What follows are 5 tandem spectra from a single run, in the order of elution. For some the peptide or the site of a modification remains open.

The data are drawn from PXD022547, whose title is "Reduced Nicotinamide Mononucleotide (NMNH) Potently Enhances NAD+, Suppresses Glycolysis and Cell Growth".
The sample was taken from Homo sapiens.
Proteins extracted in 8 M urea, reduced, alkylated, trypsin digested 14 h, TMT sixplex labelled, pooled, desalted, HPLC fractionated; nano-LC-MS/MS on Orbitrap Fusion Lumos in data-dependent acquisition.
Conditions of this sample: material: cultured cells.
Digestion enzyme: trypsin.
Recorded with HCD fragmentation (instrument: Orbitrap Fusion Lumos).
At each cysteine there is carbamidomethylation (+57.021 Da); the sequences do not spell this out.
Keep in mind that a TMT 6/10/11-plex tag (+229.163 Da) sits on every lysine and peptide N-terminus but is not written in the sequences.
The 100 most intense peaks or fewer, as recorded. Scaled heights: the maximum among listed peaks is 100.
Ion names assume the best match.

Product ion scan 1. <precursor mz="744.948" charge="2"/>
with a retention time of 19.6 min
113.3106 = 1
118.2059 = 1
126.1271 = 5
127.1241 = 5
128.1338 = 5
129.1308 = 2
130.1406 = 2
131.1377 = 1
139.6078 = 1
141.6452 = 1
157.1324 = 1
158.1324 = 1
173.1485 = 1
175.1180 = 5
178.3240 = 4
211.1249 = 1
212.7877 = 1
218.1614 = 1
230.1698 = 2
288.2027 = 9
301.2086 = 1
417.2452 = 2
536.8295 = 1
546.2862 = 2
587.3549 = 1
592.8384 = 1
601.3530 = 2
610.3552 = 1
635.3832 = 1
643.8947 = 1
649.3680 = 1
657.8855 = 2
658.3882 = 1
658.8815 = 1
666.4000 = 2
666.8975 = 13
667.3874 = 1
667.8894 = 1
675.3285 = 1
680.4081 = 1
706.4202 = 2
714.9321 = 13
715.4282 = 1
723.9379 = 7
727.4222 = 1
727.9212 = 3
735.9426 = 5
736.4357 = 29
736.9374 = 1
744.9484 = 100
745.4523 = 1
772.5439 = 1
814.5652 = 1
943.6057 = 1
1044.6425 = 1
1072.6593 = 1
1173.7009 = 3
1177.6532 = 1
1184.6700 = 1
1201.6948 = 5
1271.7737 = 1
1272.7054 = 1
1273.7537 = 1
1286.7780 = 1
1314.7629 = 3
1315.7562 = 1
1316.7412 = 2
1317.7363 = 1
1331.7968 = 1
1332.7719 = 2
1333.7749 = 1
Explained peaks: 175.1180 = y1 | 288.2027 = y2 | 417.2452 = y3 | 546.2862 = y4 | 675.3285 = y5 | 301.2086 = b1 | 814.5652 = b3 | 943.6057 = b4 | 1072.6593 = b5 | 536.8295 = b5(2+) | 1201.6948 = b6 | 601.3530 = b6(2+) | 1314.7629 = b7 | 657.8855 = b7(2+) | 1184.6700 = b6-NH3 | 592.8384 = b6-NH3(2+) | 1173.7009 = a6 | 1286.7780 = a7 | 735.9426 = p-H2O(2+) | 736.4357 = p-NH3(2+) | 744.9484 = p(2+) | 230.1698 = cleaved tag | 126.1271 = reporter | 127.1241 = reporter | 128.1338 = reporter | 129.1308 = reporter | 130.1406 = reporter | 131.1377 = reporter | 658.3882 = b7(2+) M+1 | 736.9374 = p-NH3(2+) M+1 | 745.4523 = p(2+) M+1 | 1315.7562 = b7 M+1
Best candidate: AKREEELR
Confidence: 98%
Calculated monoisotopic mass: 1487.8826 Da; Protein's organism: Homo sapiens

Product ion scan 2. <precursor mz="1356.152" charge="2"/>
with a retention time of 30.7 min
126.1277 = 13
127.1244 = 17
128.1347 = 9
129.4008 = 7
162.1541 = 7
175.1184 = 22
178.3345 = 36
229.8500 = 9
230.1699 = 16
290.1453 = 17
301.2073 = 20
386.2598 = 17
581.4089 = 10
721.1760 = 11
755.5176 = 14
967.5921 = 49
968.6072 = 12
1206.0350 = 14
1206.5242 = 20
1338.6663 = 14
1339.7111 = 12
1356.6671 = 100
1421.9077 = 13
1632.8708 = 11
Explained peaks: 175.1184 = y1 | 290.1453 = y2 | 1206.0350 = y23(2+) | 301.2073 = b1 | 755.5176 = b3 | 967.5921 = b5 | 230.1699 = cleaved tag | 126.1277 = reporter | 127.1244 = reporter | 128.1347 = reporter
Best candidate: APKPDGPGGGPGGSHMGGNYGDDR
Confidence: 60%
Alternatives: anything else (40%)

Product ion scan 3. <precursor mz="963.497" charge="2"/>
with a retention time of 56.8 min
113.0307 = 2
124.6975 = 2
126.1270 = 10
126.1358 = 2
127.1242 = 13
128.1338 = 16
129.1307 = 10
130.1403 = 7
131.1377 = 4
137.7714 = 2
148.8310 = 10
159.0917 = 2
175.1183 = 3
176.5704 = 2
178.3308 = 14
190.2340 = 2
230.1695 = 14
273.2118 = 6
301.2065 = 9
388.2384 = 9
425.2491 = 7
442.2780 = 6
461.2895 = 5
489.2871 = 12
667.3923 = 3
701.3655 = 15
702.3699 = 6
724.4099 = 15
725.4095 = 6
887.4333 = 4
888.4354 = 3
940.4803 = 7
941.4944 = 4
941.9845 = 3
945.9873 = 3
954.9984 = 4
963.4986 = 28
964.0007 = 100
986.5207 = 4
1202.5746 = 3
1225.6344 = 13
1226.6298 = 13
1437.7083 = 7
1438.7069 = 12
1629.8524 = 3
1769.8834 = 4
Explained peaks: 175.1183 = y1 | 442.2780 = y4 | 667.3923 = y6 | 724.4099 = y7 | 940.4803 = y9 | 1225.6344 = y11 | 1437.7083 = y13 | 301.2065 = b1 | 388.2384 = b2 | 489.2871 = b3 | 701.3655 = b5 | 887.4333 = b6 | 986.5207 = b7 | 1202.5746 = b9 | 425.2491 = y4-NH3 | 273.2118 = a1 | 461.2895 = a3 | 954.9984 = p-NH3(2+) | 963.4986 = p(2+) | 159.0917 = imm. W | 230.1695 = cleaved tag | 126.1270 = reporter | 126.1358 = reporter | 127.1242 = reporter | 128.1338 = reporter | 129.1307 = reporter | 130.1403 = reporter | 131.1377 = reporter | 702.3699 = b5 M+1 | 725.4095 = y7 M+1 | 888.4354 = b6 M+1 | 1226.6298 = y11 M+1 | 1438.7069 = y13 M+1
Best candidate: ASTPDWVSEGPQPGLR
Confidence: 99%
Calculated monoisotopic mass: 1924.9846 Da; Protein's organism: Homo sapiens

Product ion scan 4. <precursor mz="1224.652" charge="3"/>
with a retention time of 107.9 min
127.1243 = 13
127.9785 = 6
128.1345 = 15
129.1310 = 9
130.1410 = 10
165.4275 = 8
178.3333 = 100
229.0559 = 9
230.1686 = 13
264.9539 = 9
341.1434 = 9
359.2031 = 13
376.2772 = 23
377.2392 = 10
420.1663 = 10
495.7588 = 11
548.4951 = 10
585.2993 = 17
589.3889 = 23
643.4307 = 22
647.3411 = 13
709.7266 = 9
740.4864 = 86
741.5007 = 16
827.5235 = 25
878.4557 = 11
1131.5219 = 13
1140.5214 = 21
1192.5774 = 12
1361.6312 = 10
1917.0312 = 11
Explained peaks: 376.2772 = y1 | 643.4307 = y4 | 740.4864 = y5 | 827.5235 = y6 | 647.3411 = b4 | 1192.5774 = b9 | 1131.5219 = b18-NH3(2+) | 127.1243 = reporter | 128.1345 = reporter | 129.1310 = reporter | 130.1410 = reporter
Best candidate: GCTVTELSDFLQAMEHTEVLQLLSPPGIK
Confidence: 60%
Alternatives: anything else (40%)

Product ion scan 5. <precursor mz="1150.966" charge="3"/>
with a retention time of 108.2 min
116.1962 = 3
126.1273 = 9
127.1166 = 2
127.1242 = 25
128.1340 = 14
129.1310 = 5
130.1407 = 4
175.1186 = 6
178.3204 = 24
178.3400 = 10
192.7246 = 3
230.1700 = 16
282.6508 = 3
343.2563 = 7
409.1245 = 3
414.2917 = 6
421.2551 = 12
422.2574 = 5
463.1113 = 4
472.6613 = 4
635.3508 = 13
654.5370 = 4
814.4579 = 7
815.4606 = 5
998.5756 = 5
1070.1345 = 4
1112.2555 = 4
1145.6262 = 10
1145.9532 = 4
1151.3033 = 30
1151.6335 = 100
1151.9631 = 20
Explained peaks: 175.1186 = y1 | 421.2551 = y3 | 635.3508 = y5 | 343.2563 = b1 | 414.2917 = b2 | 814.4579 = b6 | 998.5756 = b8 | 230.1700 = cleaved tag | 126.1273 = reporter | 127.1242 = reporter | 128.1340 = reporter | 129.1310 = reporter | 130.1407 = reporter | 422.2574 = y3 M+1 | 815.4606 = b6 M+1
Best candidate: LASQANIAQVLAELKEYATEVDVDFVR
Confidence: 90%
Calculated monoisotopic mass: 3449.8812 Da